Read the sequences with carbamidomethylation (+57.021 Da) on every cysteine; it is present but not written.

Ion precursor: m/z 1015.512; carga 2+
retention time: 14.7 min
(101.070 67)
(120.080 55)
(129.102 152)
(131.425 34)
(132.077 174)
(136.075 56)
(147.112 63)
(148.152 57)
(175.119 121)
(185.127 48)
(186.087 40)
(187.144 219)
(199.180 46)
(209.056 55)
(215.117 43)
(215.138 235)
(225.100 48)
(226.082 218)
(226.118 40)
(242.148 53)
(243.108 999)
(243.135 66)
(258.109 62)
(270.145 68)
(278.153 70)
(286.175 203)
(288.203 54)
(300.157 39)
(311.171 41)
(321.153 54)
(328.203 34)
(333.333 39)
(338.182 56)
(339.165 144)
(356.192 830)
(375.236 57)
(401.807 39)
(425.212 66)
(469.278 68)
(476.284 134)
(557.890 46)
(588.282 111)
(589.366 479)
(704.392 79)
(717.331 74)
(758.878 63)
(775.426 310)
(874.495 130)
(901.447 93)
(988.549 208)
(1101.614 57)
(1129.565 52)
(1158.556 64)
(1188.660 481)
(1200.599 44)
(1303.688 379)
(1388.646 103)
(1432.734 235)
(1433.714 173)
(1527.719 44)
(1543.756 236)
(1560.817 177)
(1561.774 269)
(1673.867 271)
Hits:
- TLALDKTEQEALEYFMK, 0.99
Modifications: none; Calculated mass: 2029.0078 Da; Backbone bonds with an ion: 11 of 16; Measured neutral mass: 2029.009 Da
Explained peaks:
(101.070 67) imm Q
(120.080 55) imm F
(129.102 152) y1-18
(131.425 34) unknown
(132.077 174) unknown
(136.075 56) imm Y
(147.112 63) y1
(148.152 57) unknown
(175.119 121) unknown
(185.127 48) unknown
(186.087 40) unknown
(187.144 219) a2
(199.180 46) unknown
(209.056 55) unknown
(215.117 43) unknown
(215.138 235) b2
(225.100 48) unknown
(226.082 218) unknown
(226.118 40) unknown
(242.148 53) unknown
(243.108 999) unknown
(243.135 66) unknown
(258.109 62) unknown
(270.145 68) unknown
(278.153 70) y2
(286.175 203) b3
(288.203 54) unknown
(300.157 39) unknown
(311.171 41) unknown
(321.153 54) unknown
(328.203 34) unknown
(333.333 39) unknown
(338.182 56) unknown
(339.165 144) unknown
(356.192 830) unknown
(375.236 57) unknown
(401.807 39) unknown
(425.212 66) unknown
(469.278 68) unknown
(476.284 134) unknown
(557.890 46) unknown
(588.282 111) y4
(589.366 479) unknown
(704.392 79) unknown
(717.331 74) y5
(758.878 63) y12(2+)
(775.426 310) unknown
(874.495 130) unknown
(901.447 93) y7
(988.549 208) unknown
(1101.614 57) unknown
(1129.565 52) b10
(1158.556 64) y9
(1188.660 481) unknown
(1200.599 44) b11
(1303.688 379) unknown
(1388.646 103) y11
(1432.734 235) unknown
(1433.714 173) unknown
(1527.719 44) unknown
(1543.756 236) unknown
(1560.817 177) unknown
(1561.774 269) unknown
(1673.867 271) unknown

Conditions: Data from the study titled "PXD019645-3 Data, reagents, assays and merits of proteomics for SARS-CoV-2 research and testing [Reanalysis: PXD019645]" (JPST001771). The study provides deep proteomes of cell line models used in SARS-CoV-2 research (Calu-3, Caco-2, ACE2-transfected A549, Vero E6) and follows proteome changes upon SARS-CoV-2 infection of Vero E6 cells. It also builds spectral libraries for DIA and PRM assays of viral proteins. Sample details: material: cells. Proteolysis was carried out with trypsin. The instrument used was Orbitrap Fusion Lumos.